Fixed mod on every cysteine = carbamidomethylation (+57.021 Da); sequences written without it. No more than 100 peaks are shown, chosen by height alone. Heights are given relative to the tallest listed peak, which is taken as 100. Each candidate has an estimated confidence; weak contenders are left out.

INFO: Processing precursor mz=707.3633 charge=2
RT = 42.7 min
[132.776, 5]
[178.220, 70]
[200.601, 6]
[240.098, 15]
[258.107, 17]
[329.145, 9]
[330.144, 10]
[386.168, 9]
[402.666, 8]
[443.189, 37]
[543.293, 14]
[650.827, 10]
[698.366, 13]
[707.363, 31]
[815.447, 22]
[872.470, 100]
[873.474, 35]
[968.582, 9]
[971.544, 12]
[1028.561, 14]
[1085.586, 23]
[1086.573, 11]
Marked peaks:
  872.470 y9
  443.189 b6
  873.474 y9 isotope
  707.363 parent^2+
  1085.586 y12
  815.447 y8
  258.107 b3
  240.098 b3-H2O
  1028.561 y11
  543.293 y12^2+
  698.366 parent-H2O^2+
  971.544 y10
  329.145 b4
  386.168 b5
Top candidate: [+42.0106]-ASGAGGVGGGGGGK[+114.0429]IR (prob. 90%)
Modified residues: acetylation on the N-terminus and a diglycine remnant of ubiquitin on K14
Theoretical neutral mass: 1412.7120 Da
Mass error: +0.0 ppm
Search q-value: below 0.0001
Source protein: Nuclear pore complex protein Nup153 (NUP153, P49790)
Protein positions: 2-17
Taxon: Homo sapiens
Observed mass: 1412.712 Da
Order taken from the database: A1-G3, G9-R16

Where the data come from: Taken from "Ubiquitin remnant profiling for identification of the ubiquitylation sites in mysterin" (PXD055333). Biological source: Homo sapiens. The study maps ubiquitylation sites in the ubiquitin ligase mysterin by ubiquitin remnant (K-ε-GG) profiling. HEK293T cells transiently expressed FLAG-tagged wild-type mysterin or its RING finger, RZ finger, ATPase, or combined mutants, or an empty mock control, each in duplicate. Protease for the digest: trypsin. MS/MS on Orbitrap Fusion Lumos, fragmentation by HCD.